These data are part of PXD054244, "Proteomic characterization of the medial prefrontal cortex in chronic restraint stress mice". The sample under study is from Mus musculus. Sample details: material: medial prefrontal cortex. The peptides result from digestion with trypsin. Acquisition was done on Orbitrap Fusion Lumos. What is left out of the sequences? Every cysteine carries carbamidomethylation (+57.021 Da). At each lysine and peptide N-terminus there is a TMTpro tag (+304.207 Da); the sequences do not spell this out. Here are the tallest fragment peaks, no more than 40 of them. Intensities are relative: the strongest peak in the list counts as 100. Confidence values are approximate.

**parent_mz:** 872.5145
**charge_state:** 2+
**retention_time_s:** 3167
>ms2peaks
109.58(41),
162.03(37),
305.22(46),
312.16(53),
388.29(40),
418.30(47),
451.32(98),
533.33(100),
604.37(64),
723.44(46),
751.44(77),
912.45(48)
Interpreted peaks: b1 = 418.30; y1 = 451.32; b2 = 533.33; b3 = 604.37; a4 = 723.44; b4 = 751.44
Peptide: IDAFVQSLDK - 99%
PTMs: only the fixed ones | Calculated mass: 1743.0064 Da | Mass error: +4.6 ppm | Backbone bonds with an ion: 5 of 9 | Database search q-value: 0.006 | Species: Mus musculus | Observed mass: 1743.014 Da